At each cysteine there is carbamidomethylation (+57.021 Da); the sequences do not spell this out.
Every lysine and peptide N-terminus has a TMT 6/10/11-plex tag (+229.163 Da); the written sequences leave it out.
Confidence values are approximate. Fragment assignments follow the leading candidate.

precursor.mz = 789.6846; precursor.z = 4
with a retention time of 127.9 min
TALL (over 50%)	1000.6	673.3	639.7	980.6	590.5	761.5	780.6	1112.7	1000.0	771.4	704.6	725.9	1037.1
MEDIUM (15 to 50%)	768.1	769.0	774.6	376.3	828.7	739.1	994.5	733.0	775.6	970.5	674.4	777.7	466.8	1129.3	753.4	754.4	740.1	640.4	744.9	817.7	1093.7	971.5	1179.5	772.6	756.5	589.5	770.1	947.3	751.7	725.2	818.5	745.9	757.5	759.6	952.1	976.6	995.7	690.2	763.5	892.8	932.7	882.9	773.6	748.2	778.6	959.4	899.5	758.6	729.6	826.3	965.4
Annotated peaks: 932.7 is y6, 952.1 is y14++, 980.6 is y15++, 1037.1 is y16++, 1093.7 is y17++, 729.6 is y17+++, 1129.3 is y18++, 828.7 is y20+++, 947.3 is y23+++, 673.3 is b4, 899.5 is b6, 970.5 is b7, 761.5 is b12++, 826.3 is b13++, 882.9 is b14++, 1112.7 is b18++, 753.4 is y18+++ or y11++, 674.4 is b4 13C, 971.5 is b7 13C
Likeliest peptide: SLQDIIAILGMDELSEEDKLTVSR plus a sodium ion in place of a proton (+21.982 Da), site not determined, uncertain, 40%
Observed mass: 3154.709 Da

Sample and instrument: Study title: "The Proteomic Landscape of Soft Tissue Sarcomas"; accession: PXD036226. Sample from Homo sapiens. Experimental condition: material: formalin-fixed paraffin-embedded tumour tissue; clinical group: soft tissue sarcoma; mixed: 10 sarcoma patient samples plus pooled reference; fraction: high-pH fraction 05. Proteolysis was carried out with trypsin. MS/MS on Orbitrap Fusion Lumos, fragmentation by CID. Fragment tolerance: 0.5 m/z.